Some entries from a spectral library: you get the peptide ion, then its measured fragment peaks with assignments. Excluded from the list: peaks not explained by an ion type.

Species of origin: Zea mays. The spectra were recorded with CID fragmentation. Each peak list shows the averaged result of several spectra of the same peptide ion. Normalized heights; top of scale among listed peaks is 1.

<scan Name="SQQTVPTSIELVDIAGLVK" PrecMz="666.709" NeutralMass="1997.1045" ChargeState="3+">
<mz>342.196 344.150 416.280 427.186 445.196 455.280 487.314 516.271 526.253 528.258 544.263 600.398 715.423 718.915 724.346 727.915 742.365 811.381 814.491 829.391 924.460 927.573 1038.605 1056.614 1071.516</mz>
<relInt>0.17 0.11 0.16 0.22 0.19 0.07 0.19 0.11 0.68 0.53 0.54 0.29 0.99 0.05 0.08 0.23 0.11 0.29 1.00 0.27 0.09 0.72 0.08 0.45 0.13</relInt>
<assignment>"ELV internal" "b3" "y4" "b4-H2O" "b4" "y9-H2O^2+" "y5" "a5" "b5-H2O" "PTSIE internal" "b5" "y6" "y7" "y14-H2O^2+" "b7-H2O" "y14^2+" "b7" "b8-H2O" "y8" "b8" "b9-H2O" "y9" "y10-H2O" "y10" "b10"</assignment>
</scan>
Estimated confidence: firm

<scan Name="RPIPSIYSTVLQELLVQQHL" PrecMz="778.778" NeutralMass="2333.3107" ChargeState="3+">
<mz>269.152 356.214 367.235 442.260 490.265 499.270 507.257 525.271 548.800 557.810 558.310 558.804 602.341 614.347 624.336 664.407 678.373 720.390 737.420 742.901 799.444 827.466 850.505 855.984 856.474 905.511 906.018 961.519 979.550 1015.548 1089.603 1107.595 1114.613 1203.655 1220.678</mz>
<relInt>0.16 0.08 0.10 0.15 0.24 0.35 0.20 0.82 0.43 0.16 0.19 0.12 0.11 0.18 0.69 0.15 0.37 0.13 0.78 1.00 0.47 0.16 0.49 0.34 0.20 0.13 0.16 0.11 0.28 0.12 0.08 0.29 0.32 0.08 0.19</relInt>
<assignment>"y2" "ELL internal" "b3" "TVLQ internal" "y8^2+" "b9-H2O^2+" "y4-H2O" "y4" "b10-H2O^2+" "b10^2+" "b10^2+ 13C" "b10^2+ 13C2" "y10-NH3^2+" "b11^2+" "y5" "b6" "b12^2+" "y6-NH3" "y6" "b13^2+" "b14^2+" "b7" "y7" "b15^2+" "b15^2+ 13C" "b16^2+" "b16^2+ 13C" "y8-H2O" "y8" "b9" "y19^2+" "y9" "b10" "y10-NH3" "y10"</assignment>
</scan>
Estimated confidence: firm

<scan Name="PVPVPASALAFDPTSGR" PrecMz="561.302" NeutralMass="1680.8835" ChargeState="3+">
<mz>327.159 393.243 420.211 440.246 452.242 500.246 517.265 523.281 620.370 630.354 632.290 648.364 691.399 701.388 719.397 779.359 814.477 832.482 850.397 963.473</mz>
<relInt>0.04 0.16 0.08 0.06 0.03 0.10 1.00 0.09 0.02 0.09 0.30 0.14 0.08 0.09 0.41 0.54 0.02 0.08 0.50 0.09</relInt>
<assignment>"PASA internal" "b4" "y4" "PASAL internal" "PVPAS internal" "y5-NH3" "y5" "PVPASA internal" "a7" "b7-H2O" "y6" "b7" "a8" "b8-H2O" "b8" "y7" "b9-H2O" "b9" "y8" "y9"</assignment>
</scan>
Estimated confidence: firm